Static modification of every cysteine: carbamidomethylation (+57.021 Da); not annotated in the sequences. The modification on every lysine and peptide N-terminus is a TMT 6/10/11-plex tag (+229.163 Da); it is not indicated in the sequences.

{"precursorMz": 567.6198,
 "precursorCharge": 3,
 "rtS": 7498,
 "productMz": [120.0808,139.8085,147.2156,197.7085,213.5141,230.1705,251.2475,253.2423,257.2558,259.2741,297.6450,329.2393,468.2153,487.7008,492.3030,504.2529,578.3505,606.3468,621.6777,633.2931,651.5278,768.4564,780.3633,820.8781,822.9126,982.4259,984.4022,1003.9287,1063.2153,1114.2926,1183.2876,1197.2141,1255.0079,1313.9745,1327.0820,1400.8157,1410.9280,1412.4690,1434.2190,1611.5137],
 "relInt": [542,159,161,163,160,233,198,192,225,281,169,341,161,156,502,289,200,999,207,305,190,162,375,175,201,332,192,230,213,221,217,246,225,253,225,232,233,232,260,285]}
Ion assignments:
y4 504.2529
y5 +E 633.2931
y6 +F 780.3633
y8 +SD 982.4259
b1 +V 329.2393
b2 +Y 492.3030
b3 +N 606.3468
a3 578.3505
imm. F 120.0808
cleaved tag 230.1705
Top candidate: VYNISDFESQNR
Conf.: very strong, 99%
Next best: none in contention
Mods: only the fixed ones
Chemical formula: C71[13C]4H114N19[15N]O25
Calculated monoisotopic mass: 1699.8369 Da
Precursor error: +0.4 ppm
Backbone bonds with an ion: 7 of 11
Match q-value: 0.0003
Protein: C2 domain-containing protein (MGAL_10B067015, A0A8B6FZ76)
Protein's organism: Mytilus galloprovincialis

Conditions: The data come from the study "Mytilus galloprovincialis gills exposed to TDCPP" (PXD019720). Sample source (organism): Mytilus galloprovincialis. The sample: run type: fraction series; material: gills; mixed conditions: control, solvent control (acetone) and TDCPP 10 µg/L at 7 and 28 days; extract: high pH reversed-phase peptide fraction; fraction: fraction 4. Digested with trypsin. Acquisition instrument: LTQ Orbitrap Elite.